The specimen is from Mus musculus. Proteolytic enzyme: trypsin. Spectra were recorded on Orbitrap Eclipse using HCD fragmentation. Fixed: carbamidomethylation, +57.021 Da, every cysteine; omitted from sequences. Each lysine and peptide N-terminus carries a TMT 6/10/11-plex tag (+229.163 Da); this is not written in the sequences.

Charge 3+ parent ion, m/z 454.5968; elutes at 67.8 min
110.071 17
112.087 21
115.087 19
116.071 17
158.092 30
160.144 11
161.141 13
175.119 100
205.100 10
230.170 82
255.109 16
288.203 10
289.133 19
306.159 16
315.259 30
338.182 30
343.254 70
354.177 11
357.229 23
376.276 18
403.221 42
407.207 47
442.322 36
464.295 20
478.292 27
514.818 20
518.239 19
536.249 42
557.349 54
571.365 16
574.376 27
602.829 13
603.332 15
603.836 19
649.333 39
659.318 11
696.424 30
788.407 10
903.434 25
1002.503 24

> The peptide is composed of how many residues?
9 amino acid residues.

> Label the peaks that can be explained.
175.119: y1
230.170: intact tag
343.254: b1
557.349: b3
407.207: y3
536.249: y4
403.221: y6^2
649.333: y5
442.322: b2
696.424: b4-NH3
315.259: a1
158.092: y1-NH3
478.292: b6^2
903.434: y7-NH3
1002.503: y8-NH3
357.229: b4^2
112.087: Imm-R-NH3
518.239: y4-H2O
289.133: y2-NH3
306.159: y2
788.407: y6-NH3

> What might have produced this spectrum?
* LVDRLETMR (confidence 99%)